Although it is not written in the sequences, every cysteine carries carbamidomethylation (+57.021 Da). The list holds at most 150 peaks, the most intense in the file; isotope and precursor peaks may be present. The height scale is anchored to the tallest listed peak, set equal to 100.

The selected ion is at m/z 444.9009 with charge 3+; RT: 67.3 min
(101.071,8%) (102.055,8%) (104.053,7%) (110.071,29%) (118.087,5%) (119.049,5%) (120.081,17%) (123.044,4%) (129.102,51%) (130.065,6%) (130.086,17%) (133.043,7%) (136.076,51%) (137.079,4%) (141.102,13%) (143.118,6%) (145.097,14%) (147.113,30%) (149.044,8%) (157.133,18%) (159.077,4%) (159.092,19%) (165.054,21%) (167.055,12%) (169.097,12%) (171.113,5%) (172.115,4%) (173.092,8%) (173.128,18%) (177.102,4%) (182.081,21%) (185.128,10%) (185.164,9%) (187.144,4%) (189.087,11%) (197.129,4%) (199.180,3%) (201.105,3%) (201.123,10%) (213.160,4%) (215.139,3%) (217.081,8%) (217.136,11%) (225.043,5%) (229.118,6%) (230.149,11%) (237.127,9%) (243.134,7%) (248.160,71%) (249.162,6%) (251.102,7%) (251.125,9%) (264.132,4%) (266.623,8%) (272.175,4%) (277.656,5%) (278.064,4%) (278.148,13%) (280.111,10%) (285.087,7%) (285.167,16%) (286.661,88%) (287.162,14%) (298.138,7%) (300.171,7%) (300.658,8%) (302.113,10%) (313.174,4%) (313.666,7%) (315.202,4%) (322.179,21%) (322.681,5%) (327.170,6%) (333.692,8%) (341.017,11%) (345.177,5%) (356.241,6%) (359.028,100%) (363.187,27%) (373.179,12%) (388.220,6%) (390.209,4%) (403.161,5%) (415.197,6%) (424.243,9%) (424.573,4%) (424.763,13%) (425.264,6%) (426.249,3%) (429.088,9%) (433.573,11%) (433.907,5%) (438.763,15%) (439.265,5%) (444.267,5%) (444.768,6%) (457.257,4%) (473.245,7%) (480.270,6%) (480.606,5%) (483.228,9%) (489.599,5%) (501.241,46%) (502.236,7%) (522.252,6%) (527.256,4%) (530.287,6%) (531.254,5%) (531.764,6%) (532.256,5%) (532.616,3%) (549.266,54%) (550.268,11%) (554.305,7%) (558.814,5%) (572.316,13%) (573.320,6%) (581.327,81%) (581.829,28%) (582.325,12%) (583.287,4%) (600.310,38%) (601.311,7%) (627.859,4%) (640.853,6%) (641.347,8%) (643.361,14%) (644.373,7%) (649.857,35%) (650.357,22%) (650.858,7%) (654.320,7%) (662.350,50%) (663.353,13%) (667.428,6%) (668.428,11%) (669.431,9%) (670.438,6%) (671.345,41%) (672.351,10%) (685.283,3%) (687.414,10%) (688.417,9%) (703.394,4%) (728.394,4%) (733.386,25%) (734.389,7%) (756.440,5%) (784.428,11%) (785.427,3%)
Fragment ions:
mz,ion
147.113,y1 +K
248.160,y2 +T
363.187,y3 +D
549.266,y4 +W
662.350,y5 +L
733.386,y6 +A
558.814,y9^2+ +RQV
217.081,b2 +SE
373.179,b3 +R
501.241,b4 +Q
251.125,b4^2+
600.310,b5 +V
300.658,b5^2+
671.345,b6 +A
784.428,b7 +L
129.102,y1-H2O
130.086,y1-NH3
230.149,y2-H2O
345.177,y3-H2O
173.092,y3-H2O^2+
531.254,y4-H2O
266.623,y4-NH3^2+
483.228,b4-H2O
583.287,b5-NH3
654.320,b6-NH3
327.170,b6-H2O^2+
189.087,a2
473.245,a4
572.316,a5
756.440,a7
403.161,int(WDT)
415.197,int(LWD)
101.071,imm. Q
102.055,imm. E
159.092,imm. W
249.162,y2 iso1
550.268,y4 iso1
573.320,a5 iso1
601.311,b5 iso1
663.353,y5 iso1
672.351,b6 iso1
734.389,y6 iso1
785.427,b7 iso1
Proposed sequence: SERQVALWDTK (0.99)
Mods: none; Chemical formula: C58H93N17O19; Calculated monoisotopic mass: 1331.6834 Da; Mass error: -1.9 ppm; Matched intensity: 37%; Backbone bonds with an ion: 9 of 10; Protein's organism: Homo sapiens; Order not shown by the fragments: S1-E2

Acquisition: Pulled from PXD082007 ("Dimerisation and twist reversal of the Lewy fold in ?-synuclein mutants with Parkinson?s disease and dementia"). Organism of origin: Homo sapiens. Experimental condition: material: brain; extract: sarkosyl-insoluble fraction; method: label-free LC-MS/MS, Q Exactive Plus. Proteins were cut into peptides with trypsin. Fragmented by HCD.